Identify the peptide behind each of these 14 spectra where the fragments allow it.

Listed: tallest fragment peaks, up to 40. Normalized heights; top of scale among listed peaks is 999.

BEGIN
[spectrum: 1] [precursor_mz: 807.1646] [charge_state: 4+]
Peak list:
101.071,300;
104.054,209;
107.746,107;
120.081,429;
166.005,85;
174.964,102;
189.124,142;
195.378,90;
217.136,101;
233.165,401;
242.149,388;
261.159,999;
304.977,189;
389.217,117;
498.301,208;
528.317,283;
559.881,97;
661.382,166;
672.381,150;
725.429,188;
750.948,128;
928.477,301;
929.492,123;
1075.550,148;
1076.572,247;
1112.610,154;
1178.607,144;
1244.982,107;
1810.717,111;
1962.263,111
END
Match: RLVEVQQTSAMLTTFNEVDMTAVMNLRK - 60%
Fragment ions:
661.382 y5
1178.607 y10
498.301 b4
725.429 b6
1112.610 b10
101.071 immonium Q
104.054 immonium M
120.081 immonium F

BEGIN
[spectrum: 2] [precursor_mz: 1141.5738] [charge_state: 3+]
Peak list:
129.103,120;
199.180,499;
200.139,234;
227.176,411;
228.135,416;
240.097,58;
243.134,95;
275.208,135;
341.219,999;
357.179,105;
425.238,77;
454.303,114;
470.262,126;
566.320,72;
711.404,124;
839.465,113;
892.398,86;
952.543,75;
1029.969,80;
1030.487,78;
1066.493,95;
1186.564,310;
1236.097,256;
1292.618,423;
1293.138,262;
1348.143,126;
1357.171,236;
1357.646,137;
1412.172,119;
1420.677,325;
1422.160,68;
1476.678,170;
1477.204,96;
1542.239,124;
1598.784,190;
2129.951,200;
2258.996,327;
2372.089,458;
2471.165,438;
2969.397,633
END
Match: ILNLEQQLVLEAFQSEYNQTRDEQEEKK - 90%
Fragment ions:
275.208 y2
892.398 y14^2
1029.969 y16^2
2129.951 y17
2258.996 y18
2372.089 y19
1186.564 y19^2
2471.165 y20
1236.097 y20^2
1292.618 y21^2
1420.677 y23^2
2969.397 y24
1598.784 y26^2
227.176 b2
341.219 b3
454.303 b4
711.404 b6
839.465 b7
952.543 b8
129.103 y1-18
1348.143 y22-17^2
1412.172 y23-17^2
1476.678 y24-17^2
566.320 b5-17
199.180 a2
200.139 internal LN-28
228.135 internal LN
243.134 internal LE
357.179 internal NLE
470.262 internal LNLE

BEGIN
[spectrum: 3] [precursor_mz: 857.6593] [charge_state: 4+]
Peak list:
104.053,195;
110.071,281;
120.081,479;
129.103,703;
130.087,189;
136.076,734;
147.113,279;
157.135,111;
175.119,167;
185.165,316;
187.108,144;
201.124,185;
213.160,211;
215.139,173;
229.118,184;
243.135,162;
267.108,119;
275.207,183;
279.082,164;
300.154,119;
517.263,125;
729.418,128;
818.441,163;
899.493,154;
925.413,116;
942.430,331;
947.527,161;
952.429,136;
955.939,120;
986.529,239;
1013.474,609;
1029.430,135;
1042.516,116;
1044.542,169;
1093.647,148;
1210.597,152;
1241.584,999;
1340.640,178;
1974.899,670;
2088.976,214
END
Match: VLDEHANYALDVLADM[Oxidation]FFHSTFDENELKK - 90%
Fragment ions:
147.113 y1
275.207 y2
1210.597 y10
952.429 y15^2
1974.899 y16
213.160 b2
942.430 b8
1013.474 b9
1241.584 b11
1340.640 b12
129.103 y1-18
130.087 y1-17
925.413 b8-17
185.165 a2
201.124 internal LD-28
215.139 internal EL-28
229.118 internal LD
243.135 internal EL
267.108 internal EH
300.154 internal ALD
104.053 immonium M
110.071 immonium H
120.081 immonium F
136.076 immonium Y

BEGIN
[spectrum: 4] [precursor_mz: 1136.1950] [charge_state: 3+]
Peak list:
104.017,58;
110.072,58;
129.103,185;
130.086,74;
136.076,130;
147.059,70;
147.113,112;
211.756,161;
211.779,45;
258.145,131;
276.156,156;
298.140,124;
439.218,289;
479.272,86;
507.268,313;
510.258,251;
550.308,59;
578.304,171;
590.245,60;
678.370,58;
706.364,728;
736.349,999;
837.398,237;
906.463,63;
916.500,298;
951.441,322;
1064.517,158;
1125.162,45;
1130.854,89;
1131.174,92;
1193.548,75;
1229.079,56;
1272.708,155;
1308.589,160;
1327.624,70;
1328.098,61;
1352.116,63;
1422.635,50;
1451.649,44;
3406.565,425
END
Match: LGGAAHAQPIKLDYC[+71.0371]SNC[+71.0371]NDELNTPEAYEK - 90%
Fragment ions:
147.113 y1
276.156 y2
439.218 y3
510.258 y4
736.349 y6
837.398 y7
951.441 y8
1064.517 y9
1308.589 y11
1422.635 y12
507.268 b6
578.304 b7
706.364 b8
916.500 b10
1272.708 b13
129.103 y1-18
130.086 y1-17
258.145 y2-18
479.272 a6
550.308 a7
678.370 a8
3406.565 prec
298.140 internal PEA
590.245 internal PEAYE
110.072 immonium H
136.076 immonium Y

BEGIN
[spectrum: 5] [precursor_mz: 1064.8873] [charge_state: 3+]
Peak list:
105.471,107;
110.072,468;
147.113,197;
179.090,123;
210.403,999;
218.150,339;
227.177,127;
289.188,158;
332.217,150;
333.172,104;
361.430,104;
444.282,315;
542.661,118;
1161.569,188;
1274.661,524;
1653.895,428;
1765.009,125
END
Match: RYALPNSEVMIHQPLGGAQGQATEIEIAAK - 60%
Fragment ions:
147.113 y1
218.150 y2
289.188 y3
1653.895 y17
1161.569 b10
1274.661 b11
110.072 immonium H

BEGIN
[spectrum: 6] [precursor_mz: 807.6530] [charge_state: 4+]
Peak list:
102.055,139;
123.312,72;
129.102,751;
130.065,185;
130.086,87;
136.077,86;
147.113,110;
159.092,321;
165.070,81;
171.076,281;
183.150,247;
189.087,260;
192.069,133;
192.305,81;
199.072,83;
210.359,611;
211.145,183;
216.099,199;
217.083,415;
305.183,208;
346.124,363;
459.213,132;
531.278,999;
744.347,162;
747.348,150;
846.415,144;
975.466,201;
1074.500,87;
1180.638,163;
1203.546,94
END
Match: TDEIKPSGTGESPLANIKEWVEVTDPETGK - 90%
Fragment ions:
147.113 y1
305.183 y3
531.278 y5
747.348 y7
846.415 y8
975.466 y9
217.083 b2
346.124 b3
459.213 b4
129.102 y1-18
130.086 y1-17
199.072 b2-18
189.087 a2
183.150 internal PL-28
211.145 internal PL
216.099 internal GTG
102.055 immonium E
159.092 immonium W

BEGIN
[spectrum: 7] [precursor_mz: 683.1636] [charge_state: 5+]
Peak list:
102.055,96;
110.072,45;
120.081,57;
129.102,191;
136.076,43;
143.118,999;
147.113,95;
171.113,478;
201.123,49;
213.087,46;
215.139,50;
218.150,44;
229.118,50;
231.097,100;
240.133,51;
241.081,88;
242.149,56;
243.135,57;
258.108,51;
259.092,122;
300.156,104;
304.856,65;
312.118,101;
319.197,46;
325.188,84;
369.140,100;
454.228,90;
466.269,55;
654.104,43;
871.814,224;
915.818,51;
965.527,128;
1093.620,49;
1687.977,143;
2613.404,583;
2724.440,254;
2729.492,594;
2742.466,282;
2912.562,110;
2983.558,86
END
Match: AVEEAGIEPVDRPEIDVEKIEKGESLIFTAK - 90%
Fragment ions:
147.113 y1
218.150 y2
319.197 y3
466.269 y4
965.527 y9
1093.620 y10
2613.404 y23
871.814 y23^3
2742.466 y24
2912.562 y26
2983.558 y27
171.113 b2
300.156 b3
129.102 y1-18
201.123 y2-17
2724.440 y24-18
143.118 a2
215.139 internal IE-28
229.118 internal VE
231.097 internal EE-28
241.081 internal EE-18
242.149 internal AGI
243.135 internal IE
258.108 internal EAG
259.092 internal EE
102.055 immonium E
120.081 immonium F

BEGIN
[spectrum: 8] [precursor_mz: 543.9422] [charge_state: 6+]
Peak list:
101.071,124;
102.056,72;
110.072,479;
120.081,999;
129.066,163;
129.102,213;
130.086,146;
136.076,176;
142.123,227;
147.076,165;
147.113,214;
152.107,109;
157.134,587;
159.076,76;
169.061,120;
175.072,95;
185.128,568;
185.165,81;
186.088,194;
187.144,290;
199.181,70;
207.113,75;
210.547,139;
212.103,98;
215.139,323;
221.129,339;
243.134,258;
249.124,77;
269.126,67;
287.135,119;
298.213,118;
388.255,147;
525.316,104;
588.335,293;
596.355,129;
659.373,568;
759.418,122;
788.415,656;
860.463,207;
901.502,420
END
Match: LTGQTFSSSPNKFHALTSHDEITYAHGALK - 60%
Fragment ions:
147.113 y1
388.255 y4
525.316 y5
596.355 y6
759.418 y7
860.463 y8
215.139 b2
129.102 y1-18
130.086 y1-17
187.144 a2
269.126 internal TGQ-18
287.135 internal TGQ
101.071 immonium Q
102.056 immonium E
110.072 immonium H
120.081 immonium F
136.076 immonium Y

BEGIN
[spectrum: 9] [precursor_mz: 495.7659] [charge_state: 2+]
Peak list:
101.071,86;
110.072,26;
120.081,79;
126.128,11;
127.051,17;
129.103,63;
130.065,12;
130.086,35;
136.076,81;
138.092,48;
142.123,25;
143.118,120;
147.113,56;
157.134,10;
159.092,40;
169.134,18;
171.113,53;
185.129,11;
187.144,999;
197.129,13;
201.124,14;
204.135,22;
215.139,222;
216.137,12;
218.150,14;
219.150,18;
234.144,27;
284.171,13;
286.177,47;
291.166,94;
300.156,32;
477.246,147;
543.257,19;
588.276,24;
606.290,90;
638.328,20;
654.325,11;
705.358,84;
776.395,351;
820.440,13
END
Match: TLAVEWGSK - 99%
Fragment ions:
147.113 y1
234.144 y2
291.166 y3
477.246 y4
606.290 y5
705.358 y6
776.395 y7
215.139 b2
286.177 b3
129.103 y1-18
130.086 y1-17
216.137 y2-18
588.276 y5-18
197.129 b2-18
187.144 a2
143.118 internal AV-28
157.134 internal LA-28
171.113 internal AV
185.129 internal LA
300.156 internal AVE
159.092 immonium W

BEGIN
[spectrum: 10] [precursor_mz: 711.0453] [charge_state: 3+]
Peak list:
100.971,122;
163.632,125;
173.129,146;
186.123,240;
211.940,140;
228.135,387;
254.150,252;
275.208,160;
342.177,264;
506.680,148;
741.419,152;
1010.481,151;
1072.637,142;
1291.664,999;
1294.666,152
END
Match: GTLQNINVPALLC[+71.0371]FGEDKK - 60%
Fragment ions:
275.208 y2
1010.481 y8
1291.664 y11
254.150 b3-18
228.135 internal NI
342.177 internal NIN

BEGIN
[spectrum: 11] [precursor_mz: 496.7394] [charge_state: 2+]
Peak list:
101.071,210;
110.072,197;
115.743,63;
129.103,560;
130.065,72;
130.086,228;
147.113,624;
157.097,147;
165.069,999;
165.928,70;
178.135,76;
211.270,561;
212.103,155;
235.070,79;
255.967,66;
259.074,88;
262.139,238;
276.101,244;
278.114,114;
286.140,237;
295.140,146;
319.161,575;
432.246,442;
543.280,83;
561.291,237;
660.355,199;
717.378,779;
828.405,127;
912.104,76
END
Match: M[Oxidation]QGVEIGDK - 99%
Fragment ions:
147.113 y1
262.139 y2
319.161 y3
432.246 y4
561.291 y5
660.355 y6
717.378 y7
276.101 b2
129.103 y1-18
130.086 y1-17
543.280 y5-18
828.405 y8-17
212.103 b2-64
259.074 b2-17
157.097 internal GV
286.140 internal GVE
101.071 immonium Q

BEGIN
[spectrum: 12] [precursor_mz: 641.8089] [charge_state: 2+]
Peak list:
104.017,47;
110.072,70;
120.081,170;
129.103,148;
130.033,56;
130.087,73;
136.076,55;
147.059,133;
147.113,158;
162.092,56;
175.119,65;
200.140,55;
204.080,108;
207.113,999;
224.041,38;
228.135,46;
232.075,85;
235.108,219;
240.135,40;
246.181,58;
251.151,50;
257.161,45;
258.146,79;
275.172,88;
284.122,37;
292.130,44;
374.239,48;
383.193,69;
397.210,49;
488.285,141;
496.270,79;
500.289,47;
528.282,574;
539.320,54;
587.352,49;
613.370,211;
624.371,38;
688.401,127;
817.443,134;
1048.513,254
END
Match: SFGC[+71.0371]ETVNVQK - 90%
Fragment ions:
147.113 y1
275.172 y2
374.239 y3
488.285 y4
587.352 y5
688.401 y6
817.443 y7
1048.513 y9
235.108 b2
292.130 b3
129.103 y1-18
130.087 y1-17
257.161 y2-18
258.146 y2-17
207.113 a2
200.140 internal VQ-28
204.080 internal GC[+71.0371]-28
228.135 internal VQ
232.075 internal GC[+71.0371]
120.081 immonium F

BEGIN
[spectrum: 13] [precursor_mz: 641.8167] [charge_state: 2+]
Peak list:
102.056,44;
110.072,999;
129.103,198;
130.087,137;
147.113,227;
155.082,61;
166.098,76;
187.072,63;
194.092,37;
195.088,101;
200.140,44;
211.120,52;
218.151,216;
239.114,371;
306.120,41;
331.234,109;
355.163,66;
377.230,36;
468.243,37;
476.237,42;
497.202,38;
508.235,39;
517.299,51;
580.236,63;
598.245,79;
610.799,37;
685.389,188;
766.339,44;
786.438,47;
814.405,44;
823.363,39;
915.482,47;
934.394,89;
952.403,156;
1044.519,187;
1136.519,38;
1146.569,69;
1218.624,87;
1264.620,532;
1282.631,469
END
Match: HTEETPAGELAK - 99%
Fragment ions:
147.113 y1
218.151 y2
331.234 y3
517.299 y5
685.389 y7
786.438 y8
915.482 y9
1044.519 y10
239.114 b2
497.202 b4
598.245 b5
766.339 b7
823.363 b8
952.403 b9
1136.519 b11
129.103 y1-18
130.087 y1-17
200.140 y2-18
580.236 b5-18
934.394 b9-18
211.120 a2
1282.631 prec
187.072 internal GE
355.163 internal PAGE
468.243 internal PAGEL
102.056 immonium E
110.072 immonium H

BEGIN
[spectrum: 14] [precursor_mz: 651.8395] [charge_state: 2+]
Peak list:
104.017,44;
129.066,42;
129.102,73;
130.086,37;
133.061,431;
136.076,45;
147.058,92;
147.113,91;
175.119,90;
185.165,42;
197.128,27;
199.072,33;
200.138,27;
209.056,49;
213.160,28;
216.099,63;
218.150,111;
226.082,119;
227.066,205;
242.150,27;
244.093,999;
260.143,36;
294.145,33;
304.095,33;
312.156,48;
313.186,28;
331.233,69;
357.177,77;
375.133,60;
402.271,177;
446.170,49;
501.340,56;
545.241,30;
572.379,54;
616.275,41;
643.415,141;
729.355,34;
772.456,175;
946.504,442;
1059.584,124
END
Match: DQIC[+71.0371]EAAVALAK - 90%
Fragment ions:
147.113 y1
218.150 y2
331.233 y3
402.271 y4
501.340 y5
572.379 y6
643.415 y7
772.456 y8
946.504 y9
1059.584 y10
244.093 b2
357.177 b3
129.102 y1-18
130.086 y1-17
200.138 y2-18
226.082 b2-18
227.066 b2-17
216.099 a2
242.150 internal QI
304.095 internal C[+71.0371]E
313.186 internal AAVA
375.133 internal C[+71.0371]EA
446.170 internal C[+71.0371]EAA
545.241 internal QIC[+71.0371]E

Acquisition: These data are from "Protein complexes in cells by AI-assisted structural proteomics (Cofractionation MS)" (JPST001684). Species sampled: Bacillus subtilis subsp. subtilis str. 168. The study maps protein–protein interactions in Bacillus subtilis by combining in-cell crosslinking MS, co-fractionation MS and AlphaFold-Multimer structure prediction. In this co-fractionation dataset, lysates of cells crosslinked in vivo with DSSO and of untreated cells (three replicates each) were separated by size exclusion chromatography and fractions analysed by label-free LC-MS/MS to compare co-elution profiles. Digestion was done with trypsin. Run on Q Exactive.